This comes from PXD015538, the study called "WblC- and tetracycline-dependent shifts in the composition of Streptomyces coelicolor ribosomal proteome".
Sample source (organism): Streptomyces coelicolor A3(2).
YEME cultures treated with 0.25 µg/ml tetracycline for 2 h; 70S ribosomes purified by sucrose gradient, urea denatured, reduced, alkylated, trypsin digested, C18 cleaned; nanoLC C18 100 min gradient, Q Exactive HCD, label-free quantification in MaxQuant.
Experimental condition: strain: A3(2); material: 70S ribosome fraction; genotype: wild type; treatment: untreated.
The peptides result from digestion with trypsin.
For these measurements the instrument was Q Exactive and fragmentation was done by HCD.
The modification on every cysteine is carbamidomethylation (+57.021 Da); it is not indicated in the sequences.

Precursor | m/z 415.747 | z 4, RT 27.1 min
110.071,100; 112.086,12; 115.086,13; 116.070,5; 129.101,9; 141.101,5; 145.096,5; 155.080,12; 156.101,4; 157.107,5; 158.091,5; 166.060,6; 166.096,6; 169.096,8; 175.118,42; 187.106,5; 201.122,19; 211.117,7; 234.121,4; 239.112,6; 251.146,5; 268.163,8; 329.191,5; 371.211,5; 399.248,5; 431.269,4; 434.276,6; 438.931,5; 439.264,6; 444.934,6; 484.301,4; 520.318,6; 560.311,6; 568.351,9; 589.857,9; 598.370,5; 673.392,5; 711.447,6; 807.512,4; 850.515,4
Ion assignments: 110.07 [imm. H], 175.12 [y1], 112.09 [imm. R-NH3], 155.08 [internal PG], 589.86 [y11-NH3^2], 268.16 [internal PGI], 211.12 [internal HT-CO], 444.93 [y12^3], 434.28 [y8^2], 239.11 [internal HT], 158.09 [y1-NH3], 187.11 [a2], 399.25 [y11^3], 598.37 [y11^2], 371.21 [y3-NH3], 157.11 [y1-H2O], 329.19 [internal TAR], 850.52 [y8-NH3]
Likeliest peptide: VDIHTARPGIVIGRR, 0.90
Modified residues: none
Elemental formula: C72H126N26O19
Theoretical neutral mass: 1658.9693 Da
Bonds covered: 4 of 14
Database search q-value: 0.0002
Source protein: Small ribosomal subunit protein uS3 (rpsC, Q9L0D4)